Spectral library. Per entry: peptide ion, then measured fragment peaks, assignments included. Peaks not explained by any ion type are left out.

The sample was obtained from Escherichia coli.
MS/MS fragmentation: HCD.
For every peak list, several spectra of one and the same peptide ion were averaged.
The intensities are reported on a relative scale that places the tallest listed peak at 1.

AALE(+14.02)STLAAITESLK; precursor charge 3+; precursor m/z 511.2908
m=115.087 i=0.332 a2
m=129.103 i=0.267 y1-H2O
m=143.082 i=0.249 b2
m=147.113 i=0.207 y1
m=229.155 i=0.122 internal LE(+14.02)-CO
m=257.150 i=0.096 internal LE(+14.02)
m=318.130 i=0.096 internal TES
m=347.231 i=0.269 y3
m=399.224 i=0.128 b4
m=426.236 i=0.098 y12+++
m=476.271 i=0.231 y4
m=569.293 i=0.188 b6-H2O
m=577.320 i=1.000 y5
m=682.377 i=0.096 b7-H2O
m=690.405 i=0.563 y6
m=761.441 i=0.548 y7
m=832.478 i=0.433 y8
Confidence in the match: 99%

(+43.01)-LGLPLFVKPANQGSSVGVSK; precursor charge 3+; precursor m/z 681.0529
m=120.081 i=0.327 F immonium
m=129.102 i=0.781 a1
m=130.086 i=0.107 y1-NH3
m=147.113 i=0.201 y1
m=157.097 i=0.296 b1
m=171.113 i=0.126 internal GL
m=183.149 i=0.432 internal LP-CO
m=211.144 i=0.457 internal LP
m=214.118 i=1.000 b2
m=234.145 i=0.163 y2
m=261.159 i=0.078 internal LF
m=299.208 i=0.204 a3
m=327.202 i=0.134 b3
m=358.213 i=0.558 internal PLF
m=390.235 i=0.080 y4
m=457.282 i=0.242 internal PLFV
m=565.795 i=0.124 y12++
m=629.839 i=0.189 y13++
m=720.388 i=0.110 y8
m=752.908 i=0.250 y15++
m=809.451 i=0.111 y16++
m=857.977 i=0.448 y17++
m=1130.579 i=0.804 y12
m=1258.668 i=0.150 y13
Confidence in the match: 99%

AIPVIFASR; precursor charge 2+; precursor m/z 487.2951
m=70.066 i=0.364 P immonium
m=72.081 i=0.359 V immonium
m=86.097 i=1.000 L/I immonium
m=120.081 i=0.104 F immonium
m=157.134 i=0.232 a2
m=159.077 i=0.036 internal AS
m=169.133 i=0.332 internal PV-CO
m=175.119 i=0.103 y1
m=185.129 i=0.065 b2
m=197.128 i=0.251 internal PV
m=333.188 i=0.034 y3
m=395.235 i=0.183 y7++
m=480.256 i=0.150 y4
m=593.341 i=0.362 y5
m=675.379 i=0.089 y6-NH3
m=692.408 i=0.093 y6
m=789.462 i=0.188 y7
Confidence in the match: 99%

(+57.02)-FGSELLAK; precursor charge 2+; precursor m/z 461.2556
m=84.082 i=0.049 K-NH3 immonium
m=86.098 i=0.054 L/I immonium
m=120.082 i=0.390 F immonium
m=129.104 i=0.088 y1-H2O
m=130.088 i=0.061 y1-NH3
m=147.114 i=0.126 y1
m=177.104 i=1.000 a1
m=200.141 i=0.024 y2-H2O
m=218.152 i=0.157 y2
m=234.126 i=0.029 a2
m=256.095 i=0.019 internal GSE-H2O
m=262.121 i=0.054 b2
m=274.106 i=0.044 internal GSE
m=330.169 i=0.057 internal SEL
m=331.236 i=0.080 y3
m=387.191 i=0.069 internal GSEL
m=444.322 i=0.050 y4
m=478.199 i=0.037 b4
m=573.360 i=0.027 y5
m=660.398 i=0.098 y6
m=699.407 i=0.018 y7-H2O
m=717.420 i=0.187 y7
Confidence in the match: 99%